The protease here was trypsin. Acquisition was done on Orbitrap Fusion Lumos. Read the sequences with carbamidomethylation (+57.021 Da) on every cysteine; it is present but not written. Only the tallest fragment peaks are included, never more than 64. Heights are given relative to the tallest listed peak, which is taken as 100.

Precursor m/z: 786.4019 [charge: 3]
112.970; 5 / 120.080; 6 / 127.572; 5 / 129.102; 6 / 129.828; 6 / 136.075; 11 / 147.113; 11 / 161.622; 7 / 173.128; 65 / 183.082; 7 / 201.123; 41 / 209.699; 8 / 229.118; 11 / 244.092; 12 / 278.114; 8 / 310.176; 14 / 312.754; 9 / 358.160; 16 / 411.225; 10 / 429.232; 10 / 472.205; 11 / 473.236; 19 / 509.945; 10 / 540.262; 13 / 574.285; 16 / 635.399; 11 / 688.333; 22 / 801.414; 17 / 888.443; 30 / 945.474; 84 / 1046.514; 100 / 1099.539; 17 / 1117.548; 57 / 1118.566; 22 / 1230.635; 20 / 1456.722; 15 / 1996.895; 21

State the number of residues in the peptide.
The peptide is 21 residues long.

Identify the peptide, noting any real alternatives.
  SLLDELNVNELATGSLNTYYK	99%

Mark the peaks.
129.102 = y1-H2O, 136.075 = Imm-Y, 147.113 = y1, 173.128 = a2, 201.123 = b2, 229.118 = int(LD), 244.092 = int(NE), 310.176 = y2, 358.160 = int(LDE), 411.225 = b4-H2O, 429.232 = b4, 472.205 = int(DELN), 473.236 = y3, 540.262 = b5-H2O, 574.285 = y4, 688.333 = y5, 801.414 = y6, 888.443 = y7, 945.474 = y8, 1046.514 = y9, 1099.539 = y10-H2O, 1117.548 = y10, 1230.635 = y11